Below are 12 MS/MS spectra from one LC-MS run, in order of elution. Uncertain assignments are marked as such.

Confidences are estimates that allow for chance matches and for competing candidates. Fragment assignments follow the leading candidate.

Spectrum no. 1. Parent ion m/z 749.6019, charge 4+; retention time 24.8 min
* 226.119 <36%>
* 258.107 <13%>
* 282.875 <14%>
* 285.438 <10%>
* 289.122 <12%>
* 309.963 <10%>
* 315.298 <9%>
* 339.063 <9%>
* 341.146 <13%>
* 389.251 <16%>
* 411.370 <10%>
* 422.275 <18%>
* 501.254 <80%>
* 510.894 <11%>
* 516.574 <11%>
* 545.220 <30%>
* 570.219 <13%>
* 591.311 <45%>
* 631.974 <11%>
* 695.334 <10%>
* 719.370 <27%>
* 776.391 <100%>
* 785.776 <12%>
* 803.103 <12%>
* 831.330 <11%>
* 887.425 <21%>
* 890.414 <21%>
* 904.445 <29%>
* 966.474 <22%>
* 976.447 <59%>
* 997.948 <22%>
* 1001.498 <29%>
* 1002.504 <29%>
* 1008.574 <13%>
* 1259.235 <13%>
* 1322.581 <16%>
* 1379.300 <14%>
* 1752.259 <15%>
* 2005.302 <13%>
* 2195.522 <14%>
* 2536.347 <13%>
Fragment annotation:
| m/z | ion |
|---|---|
| 776.391 | y7 |
| 501.254 | y9 2+ |
| 591.311 | y5 |
| 226.119 | internal-PQ |
| 545.220 | b6 |
| 1002.504 | y9 M+1 |
| 1001.498 | y9 |
| 904.445 | y8 |
| 719.370 | y6 |
| 997.948 | b19 2+ |
| 887.425 | y8-NH3 |
| 422.275 | internal-KPPV |
| 389.251 | y3 |
| 341.146 | b4-H2O |
| 570.219 | internal-PQDND |
| 258.107 | b3 |
Sequences that fit: {"AADTGEKPPVKPQDNDDSEPQGQSDTIR": 0.90}

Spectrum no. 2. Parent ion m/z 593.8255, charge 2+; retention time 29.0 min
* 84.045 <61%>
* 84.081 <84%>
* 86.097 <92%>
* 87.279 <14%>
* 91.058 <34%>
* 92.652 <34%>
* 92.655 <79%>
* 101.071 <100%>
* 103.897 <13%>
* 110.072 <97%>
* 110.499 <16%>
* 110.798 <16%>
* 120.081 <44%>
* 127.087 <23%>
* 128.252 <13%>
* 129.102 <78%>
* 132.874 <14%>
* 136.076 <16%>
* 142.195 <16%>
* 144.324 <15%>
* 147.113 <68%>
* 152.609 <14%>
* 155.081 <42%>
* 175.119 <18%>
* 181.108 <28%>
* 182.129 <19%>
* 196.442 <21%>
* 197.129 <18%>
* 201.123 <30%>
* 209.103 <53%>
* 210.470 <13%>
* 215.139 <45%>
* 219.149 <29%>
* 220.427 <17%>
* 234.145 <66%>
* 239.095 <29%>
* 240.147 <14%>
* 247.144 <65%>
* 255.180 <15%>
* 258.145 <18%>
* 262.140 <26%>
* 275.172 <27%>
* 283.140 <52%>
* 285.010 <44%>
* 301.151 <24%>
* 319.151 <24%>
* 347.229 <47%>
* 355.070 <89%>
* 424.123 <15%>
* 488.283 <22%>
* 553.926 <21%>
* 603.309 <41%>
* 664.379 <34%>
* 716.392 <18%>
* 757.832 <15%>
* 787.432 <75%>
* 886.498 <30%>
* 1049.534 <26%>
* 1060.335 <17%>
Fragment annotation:
| m/z | ion |
|---|---|
| 101.071 | immonium Q |
| 86.097 | immonium L/I |
| 84.081 | immonium K-NH3 |
| 129.102 | y1-H2O |
| 787.432 | y7 |
| 147.113 | y1 |
| 84.045 | immonium Q-NH3 |
| 283.140 | b3-H2O |
| 155.081 | b2-H2O |
| 603.309 | y5 |
| 886.498 | y8 |
| 275.172 | y2 |
| 301.151 | b3 |
| 488.283 | y4 |
| 258.145 | y2-NH3 |
| 716.392 | y6 |
Sequences that fit: {"ATQVALDNVQK": 0.99}

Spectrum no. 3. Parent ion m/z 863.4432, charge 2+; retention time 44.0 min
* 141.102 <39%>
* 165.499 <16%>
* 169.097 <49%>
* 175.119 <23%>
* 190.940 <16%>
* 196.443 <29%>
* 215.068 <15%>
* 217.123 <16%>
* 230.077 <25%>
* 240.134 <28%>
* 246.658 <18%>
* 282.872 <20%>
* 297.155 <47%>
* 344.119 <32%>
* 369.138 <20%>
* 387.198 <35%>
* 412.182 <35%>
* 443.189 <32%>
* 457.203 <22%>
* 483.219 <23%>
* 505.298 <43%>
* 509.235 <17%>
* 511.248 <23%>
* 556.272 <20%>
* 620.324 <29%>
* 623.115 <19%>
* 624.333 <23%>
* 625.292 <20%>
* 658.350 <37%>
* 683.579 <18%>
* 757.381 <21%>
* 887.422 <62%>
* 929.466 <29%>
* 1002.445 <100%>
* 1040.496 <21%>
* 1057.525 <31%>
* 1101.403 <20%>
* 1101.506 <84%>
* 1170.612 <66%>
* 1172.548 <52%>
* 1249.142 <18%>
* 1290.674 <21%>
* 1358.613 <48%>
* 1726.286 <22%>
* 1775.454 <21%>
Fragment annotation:
| m/z | ion |
|---|---|
| 1170.612 | y11 |
| 505.298 | y5 |
| 443.189 | internal-NDNV |
| 344.119 | internal-NDN |
| 1057.525 | y10 |
| 929.466 | y9 |
| 620.324 | y6 |
| 457.203 | b4 |
| 757.381 | y7 |
| 1040.496 | y10-NH3 |
| 556.272 | b5 |
Sequences that fit: {"INDNVLQTAHDTGVTK": 0.90}

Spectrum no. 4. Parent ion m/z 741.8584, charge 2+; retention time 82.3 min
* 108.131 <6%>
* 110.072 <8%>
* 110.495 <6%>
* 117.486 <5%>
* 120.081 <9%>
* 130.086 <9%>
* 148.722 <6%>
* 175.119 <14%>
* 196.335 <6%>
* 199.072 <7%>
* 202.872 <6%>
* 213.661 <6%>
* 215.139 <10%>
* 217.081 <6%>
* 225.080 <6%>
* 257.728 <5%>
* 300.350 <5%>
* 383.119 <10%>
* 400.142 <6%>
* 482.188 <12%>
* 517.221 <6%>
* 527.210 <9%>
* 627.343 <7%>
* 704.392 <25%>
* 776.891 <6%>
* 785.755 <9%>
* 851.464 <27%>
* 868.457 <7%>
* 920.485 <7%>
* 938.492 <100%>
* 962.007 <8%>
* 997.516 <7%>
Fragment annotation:
| m/z | ion |
|---|---|
| 938.492 | y8 |
| 851.464 | y7 |
| 704.392 | y6 |
| 175.119 | y1 |
| 215.139 | internal-TL |
| 527.210 | b5-H2O |
| 120.081 | immonium F |
| 920.485 | y8-H2O |
| 199.072 | b2-H2O |
| 217.081 | b2 |
Sequences that fit: {"ESDNVSFSTLVER": 0.90}

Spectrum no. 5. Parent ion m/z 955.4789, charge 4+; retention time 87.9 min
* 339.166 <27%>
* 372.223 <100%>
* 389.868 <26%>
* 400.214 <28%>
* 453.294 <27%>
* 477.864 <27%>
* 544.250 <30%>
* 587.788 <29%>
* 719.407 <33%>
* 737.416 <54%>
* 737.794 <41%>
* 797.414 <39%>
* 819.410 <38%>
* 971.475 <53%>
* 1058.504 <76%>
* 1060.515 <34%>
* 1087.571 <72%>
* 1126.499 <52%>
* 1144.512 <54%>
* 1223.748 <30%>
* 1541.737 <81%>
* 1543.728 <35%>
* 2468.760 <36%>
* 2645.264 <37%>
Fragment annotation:
| m/z | ion |
|---|---|
| 372.223 | y3 |
| 1058.504 | y10 |
| 1144.512 | b10 |
| 971.475 | y9 |
| 1126.499 | b10-H2O |
| 797.414 | y7 |
| 2645.264 | b27-NH3 |
Sequences that fit: {"RVEIADDEESPASAAPASTLPAVPVTSVSSSPQAEPQK": 0.60}

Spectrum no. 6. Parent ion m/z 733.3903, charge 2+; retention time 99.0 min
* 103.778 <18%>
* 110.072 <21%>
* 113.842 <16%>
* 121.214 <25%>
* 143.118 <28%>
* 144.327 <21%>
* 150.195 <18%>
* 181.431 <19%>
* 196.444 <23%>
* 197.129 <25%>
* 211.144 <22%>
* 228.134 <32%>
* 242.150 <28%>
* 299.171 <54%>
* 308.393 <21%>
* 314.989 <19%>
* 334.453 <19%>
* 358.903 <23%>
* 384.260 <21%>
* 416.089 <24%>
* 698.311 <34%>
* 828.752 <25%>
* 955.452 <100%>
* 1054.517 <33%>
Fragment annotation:
| m/z | ion |
|---|---|
| 955.452 | y8 |
| 299.171 | b4 |
| 698.311 | y5 |
| 1054.517 | y9 |
| 228.134 | internal-AVG |
| 242.150 | b3 |
Sequences that fit: {"AAVGLVGSLYQMEK": 0.90}

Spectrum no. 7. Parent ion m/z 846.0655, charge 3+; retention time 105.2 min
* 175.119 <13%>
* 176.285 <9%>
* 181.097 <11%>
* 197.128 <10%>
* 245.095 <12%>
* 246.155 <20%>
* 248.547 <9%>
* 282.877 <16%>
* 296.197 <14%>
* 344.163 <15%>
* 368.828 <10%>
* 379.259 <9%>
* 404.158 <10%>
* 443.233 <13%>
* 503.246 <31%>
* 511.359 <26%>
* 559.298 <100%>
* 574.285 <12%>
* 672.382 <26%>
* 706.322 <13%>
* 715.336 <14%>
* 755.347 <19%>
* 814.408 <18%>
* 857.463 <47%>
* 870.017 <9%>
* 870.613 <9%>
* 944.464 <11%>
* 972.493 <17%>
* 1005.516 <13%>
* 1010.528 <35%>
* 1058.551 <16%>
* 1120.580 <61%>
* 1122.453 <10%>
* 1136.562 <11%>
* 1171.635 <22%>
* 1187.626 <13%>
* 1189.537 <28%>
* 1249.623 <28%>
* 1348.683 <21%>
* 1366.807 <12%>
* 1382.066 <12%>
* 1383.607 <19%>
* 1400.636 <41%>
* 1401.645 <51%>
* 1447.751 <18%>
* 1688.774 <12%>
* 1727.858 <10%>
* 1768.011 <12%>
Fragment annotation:
| m/z | ion |
|---|---|
| 559.298 | y4 |
| 1401.645 | y12 M+1 |
| 857.463 | y7 |
| 1400.636 | y12 |
| 1189.537 | y10 |
| 511.359 | b5 |
| 672.382 | y5 |
| 1383.607 | y12-NH3 |
| 972.493 | y8 |
| 1005.516 | b9 |
| 175.119 | y1 |
| 1136.562 | b10 |
Sequences that fit: {"KIVGIGYNC[+57.0215]MPNGC[+57.0215]DGQLPWTR": 0.90}

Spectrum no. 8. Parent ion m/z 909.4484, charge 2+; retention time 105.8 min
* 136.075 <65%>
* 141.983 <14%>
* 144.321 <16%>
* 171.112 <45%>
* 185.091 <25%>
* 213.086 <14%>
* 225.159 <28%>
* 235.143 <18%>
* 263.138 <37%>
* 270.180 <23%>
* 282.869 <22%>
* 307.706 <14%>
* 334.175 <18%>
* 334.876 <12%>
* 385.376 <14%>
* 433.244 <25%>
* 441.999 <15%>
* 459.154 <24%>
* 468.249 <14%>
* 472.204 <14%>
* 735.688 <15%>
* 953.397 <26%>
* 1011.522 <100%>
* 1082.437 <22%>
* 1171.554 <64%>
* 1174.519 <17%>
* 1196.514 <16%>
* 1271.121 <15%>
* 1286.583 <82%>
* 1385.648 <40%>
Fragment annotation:
| m/z | ion |
|---|---|
| 1011.522 | y9 |
| 1286.583 | y11 |
| 136.075 | immonium Y |
| 1171.554 | y10 |
| 171.112 | b2 |
| 1385.648 | y12 |
| 263.138 | internal-VY |
| 433.244 | b4 |
| 270.180 | b3 |
| 334.175 | internal-AVY |
| 235.143 | internal-VY-CO |
Sequences that fit: {"VAVYVDC[+57.0215]PAGTLSFYR": 0.90}

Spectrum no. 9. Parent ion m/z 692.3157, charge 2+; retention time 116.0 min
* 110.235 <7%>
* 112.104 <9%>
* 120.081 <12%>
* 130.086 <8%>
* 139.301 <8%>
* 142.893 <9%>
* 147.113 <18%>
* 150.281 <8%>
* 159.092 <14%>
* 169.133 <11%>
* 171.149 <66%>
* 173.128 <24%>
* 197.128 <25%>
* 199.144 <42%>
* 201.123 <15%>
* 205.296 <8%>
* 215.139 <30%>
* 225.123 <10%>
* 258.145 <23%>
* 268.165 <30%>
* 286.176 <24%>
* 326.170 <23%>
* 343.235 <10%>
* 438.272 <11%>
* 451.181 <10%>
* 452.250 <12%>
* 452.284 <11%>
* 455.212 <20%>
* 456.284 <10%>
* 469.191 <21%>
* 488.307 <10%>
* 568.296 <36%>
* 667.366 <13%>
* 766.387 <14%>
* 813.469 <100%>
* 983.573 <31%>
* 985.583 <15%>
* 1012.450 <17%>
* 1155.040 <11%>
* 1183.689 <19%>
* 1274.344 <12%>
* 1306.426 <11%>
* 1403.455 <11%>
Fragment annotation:
| m/z | ion |
|---|---|
| 215.139 | a2 |
| 469.191 | b4-H2O |
| 147.113 | y1 |
| 1012.450 | y8 |
| 201.123 | y2-NH3 |
| 766.387 | y6 |
| 159.092 | immonium W |
| 452.250 | y4 |
| 120.081 | immonium F |
| 225.123 | b2-H2O |
| 130.086 | y1-NH3 |
Sequences that fit: {"ELEDMWQSFAK": 0.90}

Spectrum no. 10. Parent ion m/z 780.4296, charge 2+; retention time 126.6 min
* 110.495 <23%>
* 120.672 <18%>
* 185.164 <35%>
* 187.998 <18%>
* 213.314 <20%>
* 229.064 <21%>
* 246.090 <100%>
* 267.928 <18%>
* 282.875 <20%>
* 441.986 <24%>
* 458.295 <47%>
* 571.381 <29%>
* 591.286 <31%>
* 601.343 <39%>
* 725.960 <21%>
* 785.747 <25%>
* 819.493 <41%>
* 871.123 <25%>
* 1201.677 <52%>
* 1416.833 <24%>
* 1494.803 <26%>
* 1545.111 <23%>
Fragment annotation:
| m/z | ion |
|---|---|
| 246.090 | b2 |
| 1201.677 | y11 |
| 458.295 | y4 |
| 819.493 | y7 |
| 601.343 | y11 2+ |
| 571.381 | y5 |
| 229.064 | b2-NH3 |
Sequences that fit: {"MNLPGEVTFLPLTK": 0.90}

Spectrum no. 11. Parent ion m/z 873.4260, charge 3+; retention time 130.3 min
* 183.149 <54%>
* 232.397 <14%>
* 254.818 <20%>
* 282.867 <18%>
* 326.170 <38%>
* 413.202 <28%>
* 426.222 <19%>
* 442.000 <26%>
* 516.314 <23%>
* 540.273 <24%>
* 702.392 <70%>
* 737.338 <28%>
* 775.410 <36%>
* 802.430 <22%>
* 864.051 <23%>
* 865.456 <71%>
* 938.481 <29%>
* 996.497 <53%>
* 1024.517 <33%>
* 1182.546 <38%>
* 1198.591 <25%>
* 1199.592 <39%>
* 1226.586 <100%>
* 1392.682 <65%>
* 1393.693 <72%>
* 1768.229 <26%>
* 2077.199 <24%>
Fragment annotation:
| m/z | ion |
|---|---|
| 1226.586 | b10 |
| 1393.693 | y11 M+1 |
| 865.456 | b7 |
| 702.392 | b6 |
| 1392.682 | y11 |
| 996.497 | b8 |
| 326.170 | internal-PID |
| 1182.546 | y9 |
| 775.410 | y6 |
| 938.481 | y7 |
| 1198.591 | a10 |
| 540.273 | b9-H2O 2+ |
| 516.314 | y4 |
Sequences that fit: {"RGFEVLYMTEPIDEYC[+57.0215]VQQLK": 0.90}

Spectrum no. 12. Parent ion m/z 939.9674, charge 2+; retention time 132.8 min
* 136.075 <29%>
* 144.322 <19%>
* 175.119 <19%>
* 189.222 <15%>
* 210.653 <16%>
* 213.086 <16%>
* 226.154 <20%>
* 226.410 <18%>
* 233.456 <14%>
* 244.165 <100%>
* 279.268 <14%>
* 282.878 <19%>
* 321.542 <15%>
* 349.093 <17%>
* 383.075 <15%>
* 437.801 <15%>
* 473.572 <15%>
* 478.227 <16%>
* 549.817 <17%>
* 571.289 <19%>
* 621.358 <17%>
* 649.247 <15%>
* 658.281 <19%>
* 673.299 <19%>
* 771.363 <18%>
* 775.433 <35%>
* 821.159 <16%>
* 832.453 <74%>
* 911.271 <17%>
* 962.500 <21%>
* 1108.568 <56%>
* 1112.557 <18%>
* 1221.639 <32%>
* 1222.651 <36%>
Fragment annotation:
| m/z | ion |
|---|---|
| 244.165 | y2 |
| 832.453 | y8 |
| 1108.568 | y10 |
| 1222.651 | y11 M+1 |
| 775.433 | y7 |
| 1221.639 | y11 |
| 136.075 | immonium Y |
| 226.154 | y2-H2O |
| 658.281 | b6 |
| 771.363 | b7 |
| 621.358 | y5 |
Sequences that fit: {"VAGDEWLFEGPGTYIPK": 0.90}

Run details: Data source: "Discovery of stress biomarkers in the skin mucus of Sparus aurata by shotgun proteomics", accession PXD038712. The sample material stems from Sparus aurata. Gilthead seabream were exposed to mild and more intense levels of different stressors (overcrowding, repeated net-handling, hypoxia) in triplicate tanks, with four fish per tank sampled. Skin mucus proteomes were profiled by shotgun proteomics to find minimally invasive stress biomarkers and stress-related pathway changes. Conditions of this sample: material: skin mucus; treatment: hypoxia. Digestion protease: trypsin. Recorded on Q Exactive.